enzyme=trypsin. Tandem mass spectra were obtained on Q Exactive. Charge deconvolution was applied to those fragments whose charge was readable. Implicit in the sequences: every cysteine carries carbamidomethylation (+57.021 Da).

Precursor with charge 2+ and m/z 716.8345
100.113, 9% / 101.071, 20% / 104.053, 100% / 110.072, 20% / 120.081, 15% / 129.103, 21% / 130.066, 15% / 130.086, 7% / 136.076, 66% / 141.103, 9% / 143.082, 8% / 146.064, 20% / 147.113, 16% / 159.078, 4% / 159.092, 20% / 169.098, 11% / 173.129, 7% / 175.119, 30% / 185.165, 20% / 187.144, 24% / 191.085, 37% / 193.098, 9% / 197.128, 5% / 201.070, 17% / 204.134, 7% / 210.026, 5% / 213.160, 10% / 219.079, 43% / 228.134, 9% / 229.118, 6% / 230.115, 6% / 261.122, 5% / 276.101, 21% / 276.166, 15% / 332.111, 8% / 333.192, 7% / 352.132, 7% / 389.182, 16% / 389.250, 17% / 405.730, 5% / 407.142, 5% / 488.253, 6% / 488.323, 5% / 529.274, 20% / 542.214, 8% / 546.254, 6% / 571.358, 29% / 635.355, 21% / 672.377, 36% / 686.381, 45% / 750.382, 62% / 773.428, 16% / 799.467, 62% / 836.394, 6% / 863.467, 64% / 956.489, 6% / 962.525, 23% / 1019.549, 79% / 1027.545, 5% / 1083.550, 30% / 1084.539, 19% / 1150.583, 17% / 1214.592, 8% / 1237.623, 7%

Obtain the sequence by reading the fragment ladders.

Since the precursor at m/z 716.8345 has charge 2+, its neutral mass is 1431.654 Da.

Start at 19.018 (water plus a proton) and follow the y series from the C-terminus:
y1 175.119: +156.101 = R
y2 276.166: +101.047 = T
y3 389.250: +113.084 = L/I
y4 488.323: +99.073 = V
y5 635.355: +147.032 = M(+15.99)
y6 750.382: +115.027 = D
y7 863.467: +113.085 = L/I
y9 1083.550: +220.083 = a mass that would fit G + Y
y10 1214.592: +131.042 = M
Step from the final y ion to the whole peptide (MH+): 218.07 = a mass that would fit A + M(+15.99), or M + S

b series | from N-terminus | start H+ (1.007):
b2 219.079: +218.072 = a mass that would fit A + M(+15.99), or M + S
b4 407.142: +188.063 = a mass that would fit G + M, or S + T

b 407.142 plus y 1083.550 differs from the neutral mass plus two protons by 57.02 = G
b 407.142 plus y 863.467 differs from the neutral mass plus two protons by 163.06 = Y

Result: [gap 218.072]MGYLDM[+15.9949]VLTR, incomplete where a mass is shown. Leu and Ile weigh the same, so both are written L.

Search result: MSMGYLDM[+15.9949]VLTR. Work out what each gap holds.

MS weighs 218.073, for the gap of 218.072.
Its calculated mass is 1431.656 Da, and the precursor gives 1431.654.

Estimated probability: 99%
What each peak is:
  104.053 imm. M
  136.076 imm. Y
  175.119 y1
  185.165 int VL-CO
  191.085 a2
  201.070 b2-H2O
  213.160 int VL
  219.079 b2
  229.118 int LD
  276.101 int SMG
  276.166 y2
  332.111 b3-H2O
  352.132 int MGY
  389.250 y3
  407.142 b4
  488.323 y4
  571.358 y5-CH4SO
  635.355 y5
  686.381 y6-CH4SO
  750.382 y6
  799.467 y7-CH4SO
  863.467 y7
  962.525 y8-CH4SO
  1019.549 y9-CH4SO
  1083.550 y9
  1214.592 y10
  1237.623 y11-CH4SO